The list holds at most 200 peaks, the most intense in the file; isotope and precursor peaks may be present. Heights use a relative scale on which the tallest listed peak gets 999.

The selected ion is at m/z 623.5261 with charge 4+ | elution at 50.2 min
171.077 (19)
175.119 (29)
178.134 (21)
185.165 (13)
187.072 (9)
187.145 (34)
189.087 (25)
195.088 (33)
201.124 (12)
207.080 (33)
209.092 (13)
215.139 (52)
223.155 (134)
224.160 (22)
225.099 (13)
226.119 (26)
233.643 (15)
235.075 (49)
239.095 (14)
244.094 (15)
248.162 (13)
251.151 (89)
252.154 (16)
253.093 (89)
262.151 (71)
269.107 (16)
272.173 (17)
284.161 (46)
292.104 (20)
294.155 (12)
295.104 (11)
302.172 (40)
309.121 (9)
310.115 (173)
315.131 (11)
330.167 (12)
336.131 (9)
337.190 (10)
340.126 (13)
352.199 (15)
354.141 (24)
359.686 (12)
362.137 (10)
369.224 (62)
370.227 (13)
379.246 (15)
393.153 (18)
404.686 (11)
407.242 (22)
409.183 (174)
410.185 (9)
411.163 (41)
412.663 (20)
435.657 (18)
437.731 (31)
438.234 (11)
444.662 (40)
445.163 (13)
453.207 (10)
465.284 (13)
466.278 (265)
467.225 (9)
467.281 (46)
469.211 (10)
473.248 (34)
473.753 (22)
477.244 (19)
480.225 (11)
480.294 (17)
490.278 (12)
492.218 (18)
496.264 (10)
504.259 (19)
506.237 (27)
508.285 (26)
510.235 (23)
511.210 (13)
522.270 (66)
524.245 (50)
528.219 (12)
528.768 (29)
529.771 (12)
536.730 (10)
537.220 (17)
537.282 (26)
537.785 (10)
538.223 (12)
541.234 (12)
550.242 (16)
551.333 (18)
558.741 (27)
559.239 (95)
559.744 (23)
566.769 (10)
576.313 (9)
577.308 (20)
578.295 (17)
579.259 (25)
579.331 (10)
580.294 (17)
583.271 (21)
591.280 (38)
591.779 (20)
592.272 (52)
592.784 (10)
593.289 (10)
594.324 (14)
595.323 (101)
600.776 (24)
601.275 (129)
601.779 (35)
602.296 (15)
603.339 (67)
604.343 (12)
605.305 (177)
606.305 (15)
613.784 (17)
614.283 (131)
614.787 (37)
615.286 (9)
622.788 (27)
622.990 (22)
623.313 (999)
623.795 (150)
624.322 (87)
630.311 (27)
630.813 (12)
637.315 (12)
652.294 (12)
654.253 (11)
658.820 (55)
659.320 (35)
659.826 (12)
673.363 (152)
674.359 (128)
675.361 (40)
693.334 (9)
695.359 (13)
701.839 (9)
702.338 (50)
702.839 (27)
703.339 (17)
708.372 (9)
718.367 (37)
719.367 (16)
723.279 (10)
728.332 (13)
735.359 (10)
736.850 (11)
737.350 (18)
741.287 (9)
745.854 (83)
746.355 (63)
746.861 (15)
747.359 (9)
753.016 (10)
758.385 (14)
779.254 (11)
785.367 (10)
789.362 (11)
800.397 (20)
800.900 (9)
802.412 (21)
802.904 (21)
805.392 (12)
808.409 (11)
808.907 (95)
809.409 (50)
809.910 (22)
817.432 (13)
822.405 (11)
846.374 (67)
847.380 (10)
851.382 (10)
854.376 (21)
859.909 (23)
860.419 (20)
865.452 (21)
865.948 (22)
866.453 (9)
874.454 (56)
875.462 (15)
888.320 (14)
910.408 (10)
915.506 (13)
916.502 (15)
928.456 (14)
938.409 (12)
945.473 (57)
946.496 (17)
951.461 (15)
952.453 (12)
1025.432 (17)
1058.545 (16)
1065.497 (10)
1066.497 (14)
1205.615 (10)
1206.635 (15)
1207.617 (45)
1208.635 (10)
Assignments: 175.119 is y1+, 272.173 is y2+, 369.224 is y3+, 466.278 is y4+, 233.643 is y4++, 603.339 is y5+, 302.172 is y5++, 718.367 is y6+, 359.686 is y6++, 817.432 is y7+, 874.454 is y8+, 437.731 is y8++, 473.248 is y9++, 537.282 is y10++, 630.311 is y12++, 658.820 is y13++, 702.338 is y14++, 745.854 is y15++, 859.909 is y17++, 753.016 is y22+++, 235.075 is b2+, 888.320 is b8+, 444.662 is b8++, 352.199 is y3-NH3+, 800.397 is y7-NH3+, 928.456 is y9-NH3+, 528.768 is y10-NH3++, 693.334 is y14-H2O++, 736.850 is y15-H2O++, 171.077 is b2-CH4SO+, 435.657 is b8-H2O++, 207.080 is a2+, 244.094 is GGE internal, 315.131 is GQE internal, 336.131 is ESH-H2O internal, 340.126 is SHD internal, 354.141 is ESH internal, 409.183 is GVDH internal, 453.207 is SHDI internal, 370.227 is y3+ iso1, 410.185 is GVDH internal iso1, 438.234 is y8++ iso1, 445.163 is b8++ iso1, 467.281 is y4+ iso1, 473.753 is y9++ iso1, 537.785 is y10++ iso1, 604.343 is y5+ iso1, 630.813 is y12++ iso1, 659.320 is y13++ iso1, 659.826 is y13++ iso2, 702.839 is y14++ iso1, 703.339 is y14++ iso2, 719.367 is y6+ iso1, 737.350 is y15-H2O++ iso1, 746.355 is y15++ iso1, 746.861 is y15++ iso2, 747.359 is y15++ iso3, 875.462 is y8+ iso1
Match: M(ox)SGQESHDISSGGEQAGVDHPPPR
Conf.: confident, 99%
Calculated monoisotopic mass: 2490.0830 Da | Share of listed intensity explained: 26% | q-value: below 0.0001 | Observed mass: 2490.075 Da

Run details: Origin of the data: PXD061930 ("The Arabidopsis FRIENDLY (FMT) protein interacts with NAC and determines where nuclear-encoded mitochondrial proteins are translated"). Taxon: Arabidopsis thaliana. Digest: trypsin. Source instrument: Q Exactive Plus.